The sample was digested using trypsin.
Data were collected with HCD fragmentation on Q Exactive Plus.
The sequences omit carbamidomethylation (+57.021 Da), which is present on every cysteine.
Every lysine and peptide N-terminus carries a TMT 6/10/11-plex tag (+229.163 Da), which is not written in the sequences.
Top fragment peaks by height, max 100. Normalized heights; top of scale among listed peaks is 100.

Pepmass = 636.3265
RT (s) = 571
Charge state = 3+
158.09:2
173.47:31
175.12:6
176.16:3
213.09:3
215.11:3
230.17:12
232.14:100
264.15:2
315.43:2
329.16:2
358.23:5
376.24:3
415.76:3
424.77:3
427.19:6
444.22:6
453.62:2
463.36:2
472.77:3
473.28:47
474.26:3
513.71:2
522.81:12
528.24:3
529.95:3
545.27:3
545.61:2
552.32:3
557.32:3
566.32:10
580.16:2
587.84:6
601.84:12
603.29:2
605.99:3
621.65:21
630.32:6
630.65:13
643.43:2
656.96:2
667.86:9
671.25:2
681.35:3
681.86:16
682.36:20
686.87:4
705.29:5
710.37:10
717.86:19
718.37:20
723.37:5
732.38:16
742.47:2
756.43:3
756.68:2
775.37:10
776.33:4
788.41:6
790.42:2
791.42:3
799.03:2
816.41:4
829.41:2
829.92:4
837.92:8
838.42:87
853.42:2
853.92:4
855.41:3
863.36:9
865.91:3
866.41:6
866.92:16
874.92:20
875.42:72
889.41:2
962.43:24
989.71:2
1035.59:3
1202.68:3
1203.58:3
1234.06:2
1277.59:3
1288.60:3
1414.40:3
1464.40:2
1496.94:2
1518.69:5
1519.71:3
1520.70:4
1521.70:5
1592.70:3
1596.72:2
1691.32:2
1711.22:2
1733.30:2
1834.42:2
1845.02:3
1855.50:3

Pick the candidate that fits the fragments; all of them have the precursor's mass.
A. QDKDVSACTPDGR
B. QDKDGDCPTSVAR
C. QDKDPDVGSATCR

Candidate A. The matched b and y ions number 20 for A, 8 for B and 8 for C.

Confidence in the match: 0.99
Peak annotations:
- y2, 232.14
- b11 2+, 838.42
- b4 2+, 473.28
- y9, 962.43
- b8 2+ 13C, 682.36
- y11 2+ 13C, 718.37
- y11 2+, 717.86
- b8 2+, 681.86
- b9 2+, 732.38
- parent-NH3 3+, 630.65
- b7 2+, 601.84
- b5 2+, 522.81
- cleaved tag, 230.17
- b6 2+, 566.32
- y12 2+, 775.37
- y8, 863.36
- parent-H2O 3+, 630.32
- y4, 444.22
- y1, 175.12
- y4-NH3, 427.19
- b9-H2O 2+, 723.37
- b1, 358.23
- y6, 705.29
- y7, 776.33
- b11-H2O 2+ 13C, 829.92
- y5, 545.27
- b3 2+, 415.76
- b6-H2O 2+, 557.32
- b7, 1202.68
- int. PD, 213.09
- y2-NH3, 215.11
- y5-NH3, 528.24
- b11-H2O 2+, 829.41
- y1-NH3, 158.09
- y3-H2O, 329.16